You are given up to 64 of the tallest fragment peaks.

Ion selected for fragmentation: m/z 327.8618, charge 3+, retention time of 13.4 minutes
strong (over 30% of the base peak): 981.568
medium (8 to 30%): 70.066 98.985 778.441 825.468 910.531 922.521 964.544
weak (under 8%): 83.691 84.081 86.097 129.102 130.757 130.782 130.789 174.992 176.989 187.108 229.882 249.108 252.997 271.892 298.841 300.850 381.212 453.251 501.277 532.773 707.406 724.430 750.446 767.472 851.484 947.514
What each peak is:
mz,ion
187.11,y2
501.28,y5
825.47,y8
724.43,b6
707.41,b6-17
778.44,b7-17
981.57,p
70.07,imm. P
Call: RPRASRAPA (99%)
PTMs: none
Calculated monoisotopic mass: 980.5628 Da
Share of listed intensity explained: 57%
Backbone bonds with an ion: 4 of 8
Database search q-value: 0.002
Protein match: U3 small nucleolar RNA-associated protein NOL7 (NOL7, Q9UMY1)
Taxon: Homo sapiens
Observed mass: 980.564 Da
Order not fixed by the main ion series: P2-A4, S5-R6, P8-A9

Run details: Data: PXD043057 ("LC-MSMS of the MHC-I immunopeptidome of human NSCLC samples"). Sample from Homo sapiens. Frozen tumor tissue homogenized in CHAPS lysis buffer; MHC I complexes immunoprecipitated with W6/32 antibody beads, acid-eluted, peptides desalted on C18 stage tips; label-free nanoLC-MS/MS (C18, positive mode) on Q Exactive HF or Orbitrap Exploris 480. Recorded for this sample: material: lung tumor tissue; clinical group: non-small cell lung carcinoma; extract: MHC class I immunoprecipitation (W6/32), eluted peptides. Digestion enzyme: none used.